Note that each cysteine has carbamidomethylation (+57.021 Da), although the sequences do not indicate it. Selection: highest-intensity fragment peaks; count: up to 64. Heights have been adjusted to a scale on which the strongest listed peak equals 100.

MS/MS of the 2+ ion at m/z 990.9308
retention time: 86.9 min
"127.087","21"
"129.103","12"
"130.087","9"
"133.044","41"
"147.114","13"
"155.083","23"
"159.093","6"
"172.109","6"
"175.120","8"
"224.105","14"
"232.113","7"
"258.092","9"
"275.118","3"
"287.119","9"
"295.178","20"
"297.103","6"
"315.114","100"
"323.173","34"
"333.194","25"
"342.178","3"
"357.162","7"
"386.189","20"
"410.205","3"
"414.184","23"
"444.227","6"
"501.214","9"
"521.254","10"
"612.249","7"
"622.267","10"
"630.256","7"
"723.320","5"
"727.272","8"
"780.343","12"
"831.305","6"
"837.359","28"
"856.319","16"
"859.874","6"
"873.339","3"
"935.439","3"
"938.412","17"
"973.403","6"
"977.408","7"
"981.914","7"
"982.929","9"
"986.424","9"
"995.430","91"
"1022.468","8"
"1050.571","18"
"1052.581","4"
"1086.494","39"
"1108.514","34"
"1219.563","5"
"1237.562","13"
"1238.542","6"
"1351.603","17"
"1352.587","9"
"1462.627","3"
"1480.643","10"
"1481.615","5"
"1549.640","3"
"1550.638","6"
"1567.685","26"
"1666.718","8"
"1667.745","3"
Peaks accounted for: 147.114 y1 +K; 333.194 y2 +W; 622.267 y4 +CQ[Deamidated]; 723.320 y5 +T; 780.343 y6 +G; 837.359 y7 +G; 938.412 y8 +T; 995.430 y9 +G; 1108.514 y10 +I; 1237.562 y11 +E; 1351.603 y12 +N; 1480.643 y13 +E; 1567.685 y14 +S; 155.083 b2 +GP; 315.114 b3 +C; 414.184 b4 +V; 501.214 b5 +S; 630.256 b6 +E; 873.339 b8 +NE; 986.424 b9 +I; 129.103 y1-H2O; 130.087 y1-NH3; 444.227 y3-H2O; 977.408 y9-H2O; 1219.563 y11-H2O; 1462.627 y13-H2O; 1550.638 y14-NH3; 297.103 b3-H2O; 612.249 b6-H2O; 727.272 b7-NH3; 856.319 b8-NH3; 127.087 a2; 287.119 a3; 386.189 a4; 981.914 precursor-H2O++; 258.092 int. PC; 357.162 int. PCV; 133.044 C(cam) immonium; 159.093 W immonium
Best match: GPCVSENEIGTGGTCQ[Deamidated]WK
Probability correct: 99%
PTMs: deamidation on Q16
Chemical formula: C81H125N23O31S2
Monoisotopic mass: 1979.8353 Da
Precursor error: +5.9 ppm
Protein: Protein transport protein Sec23A (SEC23A, Q15436)
Observed mass: 1979.847 Da

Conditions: The sample under study is from Homo sapiens. Proteins analysed by LC-MS/MS on a Q Exactive. Sample details: method: Q Exactive, LC-MS/MS. The proteins were cleaved with trypsin. MS2 fragmentation method: HCD.